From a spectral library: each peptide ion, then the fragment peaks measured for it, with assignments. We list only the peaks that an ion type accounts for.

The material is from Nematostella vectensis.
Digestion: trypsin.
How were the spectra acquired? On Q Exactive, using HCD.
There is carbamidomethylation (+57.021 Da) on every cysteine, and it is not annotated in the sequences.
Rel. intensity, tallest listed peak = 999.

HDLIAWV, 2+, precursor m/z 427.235
72.082 : 754 (immonium V)
86.097 : 671 (immonium L/I)
110.072 : 253 (immonium H)
118.087 : 439 (y1)
159.092 : 999 (immonium W)
253.095 : 270 (b2)
304.166 : 23 (y2)
348.167 : 82 (b3-H2O)
366.178 : 226 (b3)
451.267 : 45 (a4)
479.263 : 176 (b4)
522.306 : 87 (a5)
550.301 : 397 (b5)
708.390 : 29 (a6)
736.375 : 27 (b6)
Estimated probability: 0.90

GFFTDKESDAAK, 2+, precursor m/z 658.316
101.108 : 28 (immonium K)
120.081 : 999 (immonium F)
129.103 : 702 (y1-H2O)
130.087 : 272 (y1-NH3)
147.113 : 450 (y1)
177.103 : 565 (a2)
200.140 : 30 (y2-H2O)
205.098 : 294 (b2)
216.134 : 115 (internal-DK-CO)
218.150 : 186 (y2)
221.128 : 36 (internal-FT-CO)
244.131 : 28 (internal-DK)
249.123 : 32 (internal-FT)
289.187 : 257 (y3)
346.140 : 29 (internal-FTD-H2O)
352.167 : 122 (b3)
364.151 : 27 (internal-FTD)
404.213 : 20 (y4)
473.732 : 25 (y9-H2O^2)
482.733 : 157 (y9^2)
491.247 : 98 (y5)
547.260 : 65 (y10-H2O^2)
556.269 : 332 (y10^2)
602.280 : 69 (y6-H2O)
620.291 : 156 (y6)
649.305 : 108 (parent-H2O^2)
748.386 : 155 (y7)
825.377 : 35 (b7)
863.412 : 245 (y8)
964.460 : 380 (y9)
1111.530 : 156 (y10)
1169.507 : 31 (b11)
Estimated probability: 0.99

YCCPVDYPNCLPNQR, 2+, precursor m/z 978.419
136.076 : 286 (immonium Y)
175.120 : 145 (y1)
296.107 : 45 (a2)
303.179 : 33 (y2)
312.155 : 35 (internal-PVD)
321.071 : 109 (internal-CC)
324.102 : 526 (b2)
357.160 : 242 (internal-CPV)
456.137 : 81 (a3)
472.187 : 216 (internal-CPVD)
475.220 : 46 (internal-PVDY)
484.134 : 388 (b3)
497.245 : 32 (y4-NH3)
514.276 : 766 (y4)
581.188 : 27 (b4)
627.359 : 105 (y5)
736.863 : 37 (y12^2)
787.394 : 82 (y6)
795.285 : 76 (b6)
816.867 : 87 (y13^2)
901.430 : 38 (y7)
930.357 : 31 (a7)
958.349 : 81 (b7)
981.459 : 38 (y8-NH3)
998.487 : 999 (y8)
1161.552 : 469 (y9)
1276.582 : 376 (y10)
1375.652 : 28 (y11)
1472.697 : 596 (y12)
1632.740 : 114 (y13)
Estimated probability: 0.99

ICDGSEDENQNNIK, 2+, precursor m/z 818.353
129.103 : 143 (y1-H2O)
130.087 : 116 (y1-NH3)
133.044 : 184 (immonium C(cam))
147.113 : 222 (y1)
229.095 : 24 (internal-NN)
246.128 : 331 (a2)
260.197 : 163 (y2)
274.123 : 796 (b2)
276.066 : 501 (internal-CD)
333.087 : 254 (internal-CDG)
374.242 : 167 (y3)
389.151 : 247 (b3)
420.120 : 131 (internal-CDGS)
446.173 : 75 (b4)
471.253 : 30 (y4-NH3)
488.285 : 270 (y4)
515.195 : 30 (b5-H2O)
599.319 : 64 (y5-NH3)
616.344 : 109 (y5)
662.247 : 27 (b6)
713.358 : 78 (y6-NH3)
730.384 : 261 (y6)
752.811 : 65 (y13-H2O^2)
753.304 : 84 (y13-NH3^2)
761.815 : 115 (y13^2)
809.352 : 30 (parent-H2O^2)
841.416 : 67 (y7-H2O)
842.406 : 28 (y7-NH3)
859.430 : 242 (y7)
906.314 : 26 (b8)
957.439 : 55 (y8-NH3)
974.456 : 438 (y8)
1085.480 : 59 (y9-H2O)
1086.477 : 71 (y9-NH3)
1103.507 : 304 (y9)
1190.527 : 230 (y10)
1229.541 : 25 (y11-H2O)
1230.539 : 57 (y11-NH3)
1247.558 : 400 (y11)
1344.566 : 99 (y12-H2O)
1345.570 : 145 (y12-NH3)
1362.582 : 999 (y12)
1376.508 : 27 (b12)
1505.584 : 25 (y13-NH3)
1522.607 : 119 (y13)
Estimated probability: 0.99

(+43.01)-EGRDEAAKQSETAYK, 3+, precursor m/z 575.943
129.103 : 999 (y1-H2O)
130.087 : 272 (y1-NH3)
136.076 : 362 (immonium Y)
147.113 : 340 (y1)
173.092 : 31 (internal-TA)
200.140 : 34 (internal-AK)
310.178 : 158 (y2)
381.213 : 35 (y3)
477.751 : 31 (y8^2)
482.263 : 62 (y4)
514.747 : 32 (b9^2)
570.261 : 117 (parent-NH3^3)
630.254 : 91 (b5)
698.338 : 132 (y6)
701.292 : 59 (b6)
772.320 : 240 (b7)
777.380 : 52 (y14^2)
808.383 : 31 (y7-H2O)
809.373 : 56 (y7-NH3)
826.399 : 156 (y7)
883.393 : 37 (b8-NH3)
954.495 : 34 (y8)
Estimated probability: 0.85

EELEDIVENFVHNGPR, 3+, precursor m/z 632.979
175.120 : 301 (y1)
231.098 : 887 (a2)
241.083 : 598 (b2-H2O)
259.093 : 999 (b2)
328.188 : 313 (internal-DIV)
329.194 : 347 (y3)
340.151 : 212 (internal-LED-H2O)
343.163 : 187 (internal-VEN)
354.166 : 402 (b3-H2O)
358.162 : 830 (internal-LED)
443.243 : 557 (y4)
470.743 : 299 (y8^2)
526.756 : 183 (y9-NH3^2)
535.265 : 350 (y9^2)
580.298 : 892 (y5)
584.798 : 726 (y10^2)
679.365 : 476 (y6)
698.854 : 561 (y12^2)
754.371 : 209 (y13-H2O^2)
819.921 : 335 (y14^2)
826.428 : 328 (y7)
940.469 : 521 (y8)
1069.526 : 611 (y9)
1168.594 : 261 (y10)
Estimated probability: 0.99